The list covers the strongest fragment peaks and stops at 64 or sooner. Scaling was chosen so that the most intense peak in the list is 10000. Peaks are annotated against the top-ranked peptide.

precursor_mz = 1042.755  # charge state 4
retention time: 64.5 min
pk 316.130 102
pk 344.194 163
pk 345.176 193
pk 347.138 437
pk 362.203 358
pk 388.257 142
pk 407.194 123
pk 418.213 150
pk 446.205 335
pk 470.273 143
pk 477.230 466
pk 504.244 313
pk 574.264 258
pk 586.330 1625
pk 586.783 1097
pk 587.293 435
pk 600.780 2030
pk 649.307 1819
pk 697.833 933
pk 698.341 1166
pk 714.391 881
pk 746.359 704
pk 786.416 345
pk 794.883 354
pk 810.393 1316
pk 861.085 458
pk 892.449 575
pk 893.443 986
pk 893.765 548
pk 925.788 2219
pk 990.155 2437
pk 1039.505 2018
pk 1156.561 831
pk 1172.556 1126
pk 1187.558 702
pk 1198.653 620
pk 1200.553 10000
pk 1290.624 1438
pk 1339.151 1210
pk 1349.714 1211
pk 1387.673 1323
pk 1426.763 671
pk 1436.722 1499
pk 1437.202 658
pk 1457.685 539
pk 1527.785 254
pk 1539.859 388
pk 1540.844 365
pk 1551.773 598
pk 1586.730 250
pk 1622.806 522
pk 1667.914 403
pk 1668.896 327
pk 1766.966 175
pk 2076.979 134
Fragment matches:
ion	m/z
y3 +QSK	362.20
y4 +D	477.23
y7 +YGL	810.39
y12	1349.71
y14 +DS	1551.77
y15 +A	1622.81
y16(3+) +H	587.29
y24(2+)	1290.62
y25(2+) +P	1339.15
y26(2+) +P	1387.67
y28(3+) +PP	990.16
b11	1200.55
b11(2+)	600.78
b12(2+) +P	649.31
b13(2+) +P	697.83
b14(2+) +P	746.36
b15(2+) +P	794.88
y3-H2O	344.19
y3-NH3	345.18
a11	1172.56
internal PPPD	407.19
internal YGPQ	446.21
internal PPPPD	504.24
Best candidate: GPSRYGPQYGHPPPPPPPPDYGPHADSPVLMVYGLDQSK (probable, 90%)
Molecular formula: C191H275N49O55S | Monoisotopic mass: 4166.9949 Da | Intensity explained: 58% | Cleavages seen: 12 of 38 | Protein's organism: Mus musculus | Measured neutral mass: 4166.991 Da | Residues whose order the peaks leave open: G1-H11, P16-P23, D26-S27, P28-V32, Y33-L35, Q37-K39

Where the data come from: Organism(s): Mus musculus. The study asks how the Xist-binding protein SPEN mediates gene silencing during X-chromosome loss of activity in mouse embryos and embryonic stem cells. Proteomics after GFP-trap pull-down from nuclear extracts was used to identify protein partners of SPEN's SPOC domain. Experimental condition: material: nuclear extract; extract: GFP-trap immunoprecipitate. Proteolysis: trypsin. MS instrument: Q Exactive HF-X | fragmentation: HCD.